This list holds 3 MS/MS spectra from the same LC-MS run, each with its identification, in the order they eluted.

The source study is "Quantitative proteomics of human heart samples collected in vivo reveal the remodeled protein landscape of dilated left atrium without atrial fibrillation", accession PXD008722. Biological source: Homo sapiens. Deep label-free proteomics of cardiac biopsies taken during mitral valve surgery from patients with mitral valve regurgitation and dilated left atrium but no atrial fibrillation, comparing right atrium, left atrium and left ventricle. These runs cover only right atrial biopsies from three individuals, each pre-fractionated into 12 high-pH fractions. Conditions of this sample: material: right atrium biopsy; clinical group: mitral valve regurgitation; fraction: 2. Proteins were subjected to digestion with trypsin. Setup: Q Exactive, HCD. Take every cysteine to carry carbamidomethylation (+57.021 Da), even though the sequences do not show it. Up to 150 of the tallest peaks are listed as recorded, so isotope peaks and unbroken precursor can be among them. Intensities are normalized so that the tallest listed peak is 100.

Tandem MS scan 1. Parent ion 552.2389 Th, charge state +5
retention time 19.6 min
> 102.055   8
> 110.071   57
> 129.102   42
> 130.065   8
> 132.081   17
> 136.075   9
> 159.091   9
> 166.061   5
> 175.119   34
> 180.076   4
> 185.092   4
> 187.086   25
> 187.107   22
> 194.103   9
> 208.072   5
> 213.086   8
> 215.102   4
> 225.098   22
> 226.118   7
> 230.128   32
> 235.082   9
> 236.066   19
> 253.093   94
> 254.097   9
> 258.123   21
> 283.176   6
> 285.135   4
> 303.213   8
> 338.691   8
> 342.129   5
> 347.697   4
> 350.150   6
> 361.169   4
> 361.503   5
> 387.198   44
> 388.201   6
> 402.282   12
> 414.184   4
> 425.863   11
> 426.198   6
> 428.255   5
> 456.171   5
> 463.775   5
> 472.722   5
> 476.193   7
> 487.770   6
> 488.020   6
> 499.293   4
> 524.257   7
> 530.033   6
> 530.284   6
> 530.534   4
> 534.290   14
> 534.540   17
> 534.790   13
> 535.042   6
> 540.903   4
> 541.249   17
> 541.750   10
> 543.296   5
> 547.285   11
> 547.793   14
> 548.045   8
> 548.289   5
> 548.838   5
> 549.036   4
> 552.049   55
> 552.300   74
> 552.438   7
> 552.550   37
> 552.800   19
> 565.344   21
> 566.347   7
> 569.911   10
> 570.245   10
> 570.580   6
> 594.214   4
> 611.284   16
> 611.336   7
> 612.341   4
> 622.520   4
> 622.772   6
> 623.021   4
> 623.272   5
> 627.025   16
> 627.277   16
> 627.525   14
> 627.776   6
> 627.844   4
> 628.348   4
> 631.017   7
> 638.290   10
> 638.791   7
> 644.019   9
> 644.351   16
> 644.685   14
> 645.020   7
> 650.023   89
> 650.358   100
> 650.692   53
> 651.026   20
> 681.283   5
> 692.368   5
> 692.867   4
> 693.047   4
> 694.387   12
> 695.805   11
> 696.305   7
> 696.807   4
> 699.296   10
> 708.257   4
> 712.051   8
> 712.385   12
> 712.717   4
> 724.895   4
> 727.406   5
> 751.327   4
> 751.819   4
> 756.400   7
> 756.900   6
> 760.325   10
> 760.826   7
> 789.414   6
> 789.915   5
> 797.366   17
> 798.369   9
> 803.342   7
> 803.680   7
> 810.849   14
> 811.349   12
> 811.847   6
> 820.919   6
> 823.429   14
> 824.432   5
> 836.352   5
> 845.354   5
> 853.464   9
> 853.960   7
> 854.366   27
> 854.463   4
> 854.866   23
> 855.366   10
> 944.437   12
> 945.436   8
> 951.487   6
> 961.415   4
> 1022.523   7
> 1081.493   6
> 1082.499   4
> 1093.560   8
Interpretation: DHPDENKDVSTEN(+0.98)GHHFWSHPDR (confidence 98%)
Fragment assignments:
102.055	imm. E
110.071	imm. H
159.091	imm. W
175.119	y1
185.092	internal-PD-28
187.107	internal-VS
194.103	y3(2+)
213.086	internal-PD
215.102	internal-DV
225.098	a2
235.082	b2-18
253.093	b2
254.097	b2 13C
285.135	internal-HF
342.129	internal-PDE
361.169	y8(3+)
361.503	y8(3+) 13C
387.198	y3
388.201	y3 13C
425.863	y10(3+)
426.198	y10(3+) 13C
456.171	internal-PDEN
472.722	y7(2+)
476.193	b8(2+)
524.257	y4
540.903	y13(3+)
541.249	y8(2+)
541.750	y8(2+) 13C
548.838	precursor-17(5+)
549.036	precursor-17(5+) 13C
569.911	y14(3+)
570.245	y14(3+) 13C
570.580	y14(3+) 13C2
594.214	b5
611.284	y5
638.290	y10(2+)
638.791	y10(2+) 13C
695.805	y11(2+)
696.305	y11(2+) 13C
696.807	y11(2+) 13C2
699.296	internal-PDENKD
708.257	b6
751.327	y12-18(2+)
760.325	y12(2+)
760.826	y12(2+) 13C
797.366	y6
798.369	y6 13C
803.342	y20(3+)
803.680	y20(3+) 13C
810.849	y13(2+)
811.349	y13(2+) 13C
811.847	y13(2+) 13C2
836.352	b7
845.354	y14-18(2+)
854.366	y14(2+)
854.866	y14(2+) 13C
855.366	y14(2+) 13C2
944.437	y7
945.436	y7 13C
961.415	y16(2+)
1081.493	y8
1082.499	y8 13C

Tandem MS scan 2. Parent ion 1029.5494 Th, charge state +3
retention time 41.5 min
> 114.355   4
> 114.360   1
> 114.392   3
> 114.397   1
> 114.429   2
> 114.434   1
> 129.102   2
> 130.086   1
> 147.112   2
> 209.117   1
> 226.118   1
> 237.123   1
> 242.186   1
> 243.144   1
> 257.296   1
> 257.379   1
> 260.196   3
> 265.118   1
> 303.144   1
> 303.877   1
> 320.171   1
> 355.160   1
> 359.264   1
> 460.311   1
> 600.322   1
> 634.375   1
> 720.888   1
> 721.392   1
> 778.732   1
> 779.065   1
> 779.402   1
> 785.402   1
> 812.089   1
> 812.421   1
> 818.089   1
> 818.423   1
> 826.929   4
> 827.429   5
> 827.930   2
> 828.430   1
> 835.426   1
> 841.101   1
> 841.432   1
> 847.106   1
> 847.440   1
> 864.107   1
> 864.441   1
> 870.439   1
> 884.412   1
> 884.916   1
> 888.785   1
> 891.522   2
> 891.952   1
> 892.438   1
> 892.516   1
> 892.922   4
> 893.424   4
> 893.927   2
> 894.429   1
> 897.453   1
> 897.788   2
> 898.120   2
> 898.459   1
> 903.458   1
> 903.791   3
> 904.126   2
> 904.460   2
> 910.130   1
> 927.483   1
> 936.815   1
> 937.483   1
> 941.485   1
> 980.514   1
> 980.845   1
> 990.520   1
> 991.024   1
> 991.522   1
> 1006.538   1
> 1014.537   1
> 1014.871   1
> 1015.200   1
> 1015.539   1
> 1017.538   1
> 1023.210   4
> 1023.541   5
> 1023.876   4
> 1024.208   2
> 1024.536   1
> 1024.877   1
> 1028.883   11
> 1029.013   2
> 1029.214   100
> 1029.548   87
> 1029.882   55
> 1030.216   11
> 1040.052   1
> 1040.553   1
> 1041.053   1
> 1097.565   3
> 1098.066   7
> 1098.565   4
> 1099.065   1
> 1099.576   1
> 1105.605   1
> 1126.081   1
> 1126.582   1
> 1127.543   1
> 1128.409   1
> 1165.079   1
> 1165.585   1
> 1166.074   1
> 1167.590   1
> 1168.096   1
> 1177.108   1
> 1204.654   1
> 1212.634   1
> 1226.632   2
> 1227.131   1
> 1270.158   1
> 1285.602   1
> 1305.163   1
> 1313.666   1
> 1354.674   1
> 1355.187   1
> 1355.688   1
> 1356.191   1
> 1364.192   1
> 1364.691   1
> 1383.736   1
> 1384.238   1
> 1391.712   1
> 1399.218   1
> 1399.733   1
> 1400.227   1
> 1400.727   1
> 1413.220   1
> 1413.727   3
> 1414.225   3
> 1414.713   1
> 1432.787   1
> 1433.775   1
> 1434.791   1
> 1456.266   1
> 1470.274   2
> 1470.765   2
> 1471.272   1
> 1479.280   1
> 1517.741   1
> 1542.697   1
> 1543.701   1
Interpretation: YRVVYYPTRGGKPDEVVVDGTVSSTVLK picked at isotope +2 (confidence 99%)
Fragment assignments:
129.102	y1-18
130.086	y1-17
147.112	y1
242.186	y2-18
243.144	internal-GGK
260.196	y2
303.144	b2-17
320.171	b2
359.264	y3
460.311	y4
634.375	y6
720.888	b12(2+)
721.392	b12(2+) 13C
826.929	b14(2+)
827.429	b14(2+) 13C
827.930	b14(2+) 13C2
828.430	b14(2+) 13C3
941.485	b7
990.520	b17(2+)
991.024	b17(2+) 13C
991.522	b17(2+) 13C2
1006.538	y10
1023.210	precursor-17(3+)
1023.541	precursor-17(3+) 13C
1023.876	precursor-17(3+) 13C2
1024.208	precursor-17(3+) 13C3
1028.883	precursor(3+)
1029.214	precursor(3+) 13C
1029.548	precursor(3+) 13C2
1029.882	precursor(3+) 13C3
1040.052	b18(2+)
1040.553	b18(2+) 13C
1041.053	b18(2+) 13C2
1097.565	b19(2+)
1098.066	b19(2+) 13C
1098.565	b19(2+) 13C2
1099.065	b19(2+) 13C3
1105.605	y11
1126.081	b20(2+)
1126.582	b20(2+) 13C
1167.590	b21-18(2+)
1168.096	b21-17(2+)
1354.674	b25-18(2+)
1355.187	b25-17(2+)
1355.688	b25-17(2+) 13C
1356.191	b25-17(2+) 13C2
1413.220	b26(2+)
1413.727	b26(2+) 13C
1414.225	b26(2+) 13C2
1432.787	y14

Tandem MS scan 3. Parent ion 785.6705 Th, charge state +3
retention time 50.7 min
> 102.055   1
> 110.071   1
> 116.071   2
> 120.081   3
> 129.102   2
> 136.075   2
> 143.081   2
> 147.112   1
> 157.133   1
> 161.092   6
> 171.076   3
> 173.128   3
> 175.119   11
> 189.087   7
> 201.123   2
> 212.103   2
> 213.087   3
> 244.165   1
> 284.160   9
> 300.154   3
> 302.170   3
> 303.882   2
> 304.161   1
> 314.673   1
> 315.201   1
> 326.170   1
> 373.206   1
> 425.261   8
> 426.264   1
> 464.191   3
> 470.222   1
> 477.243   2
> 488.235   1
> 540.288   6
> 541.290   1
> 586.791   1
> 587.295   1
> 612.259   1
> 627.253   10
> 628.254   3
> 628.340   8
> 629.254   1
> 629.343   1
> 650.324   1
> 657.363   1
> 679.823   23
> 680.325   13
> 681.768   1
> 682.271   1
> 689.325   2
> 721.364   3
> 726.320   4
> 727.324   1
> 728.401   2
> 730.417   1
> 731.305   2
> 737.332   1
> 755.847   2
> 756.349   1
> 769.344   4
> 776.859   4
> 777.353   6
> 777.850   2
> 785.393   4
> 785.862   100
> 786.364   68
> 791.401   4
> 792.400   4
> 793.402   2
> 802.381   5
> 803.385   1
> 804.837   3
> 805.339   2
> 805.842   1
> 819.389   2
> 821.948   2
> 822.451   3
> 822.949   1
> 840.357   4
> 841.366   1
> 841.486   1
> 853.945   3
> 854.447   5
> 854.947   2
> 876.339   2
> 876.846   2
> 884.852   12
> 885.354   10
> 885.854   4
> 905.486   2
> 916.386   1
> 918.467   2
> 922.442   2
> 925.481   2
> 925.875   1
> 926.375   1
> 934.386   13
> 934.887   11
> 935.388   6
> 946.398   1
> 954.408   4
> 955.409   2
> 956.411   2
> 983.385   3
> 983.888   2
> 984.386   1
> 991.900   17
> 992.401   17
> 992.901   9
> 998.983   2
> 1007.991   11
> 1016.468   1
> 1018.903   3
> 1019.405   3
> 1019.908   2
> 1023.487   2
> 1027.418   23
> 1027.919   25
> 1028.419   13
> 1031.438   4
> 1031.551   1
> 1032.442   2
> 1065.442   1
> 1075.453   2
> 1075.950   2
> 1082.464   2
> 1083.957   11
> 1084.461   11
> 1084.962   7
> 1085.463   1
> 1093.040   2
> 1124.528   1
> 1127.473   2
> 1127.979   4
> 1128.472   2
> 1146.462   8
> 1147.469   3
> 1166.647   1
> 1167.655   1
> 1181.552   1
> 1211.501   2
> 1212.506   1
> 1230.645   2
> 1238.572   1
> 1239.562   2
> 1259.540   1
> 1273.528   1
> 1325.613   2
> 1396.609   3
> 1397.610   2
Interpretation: TSLADVCFVEEQNNVYCER + a sodium ion in place of a proton (+21.982 Da) (site open) (confidence 90%)
Fragment assignments:
102.055	imm. E
120.081	imm. F
136.075	imm. Y
161.092	a2
171.076	b2-18
173.128	internal-SL-28
175.119	y1
189.087	b2
201.123	internal-SL
284.160	b3-18
300.154	internal-LAD
302.170	b3
304.161	y2
373.206	b4
464.191	y3
470.222	b5-18
488.235	b5
627.253	y4
628.254	y4 13C
629.254	y4 13C2
681.768	y10(2+)
682.271	y10(2+) 13C
726.320	y5
727.324	y5 13C
731.305	y11(2+)
804.837	y12(2+)
805.339	y12(2+) 13C
805.842	y12(2+) 13C2
840.357	y6
841.366	y6 13C
876.339	y13-17(2+)
876.846	y13-17(2+) 13C
884.852	y13(2+)
885.354	y13(2+) 13C
885.854	y13(2+) 13C2
925.875	y14-17(2+)
926.375	y14-17(2+) 13C
934.386	y14(2+)
934.887	y14(2+) 13C
935.388	y14(2+) 13C2
954.408	y7
955.409	y7 13C
956.411	y7 13C2
983.385	y15-17(2+)
983.888	y15-17(2+) 13C
984.386	y15-17(2+) 13C2
991.900	y15(2+)
992.401	y15(2+) 13C
992.901	y15(2+) 13C2
1018.903	y16-17(2+)
1019.405	y16-17(2+) 13C
1019.908	y16-17(2+) 13C2
1027.418	y16(2+)
1027.919	y16(2+) 13C
1028.419	y16(2+) 13C2
1065.442	y8-17
1075.453	y17-17(2+)
1075.950	y17-17(2+) 13C
1082.464	y8
1083.957	y17(2+)
1084.461	y17(2+) 13C
1084.962	y17(2+) 13C2
1085.463	y17(2+) 13C3
1127.473	y18(2+)
1127.979	y18(2+) 13C
1128.472	y18(2+) 13C2
1211.501	y9
1212.506	y9 13C
1273.528	b11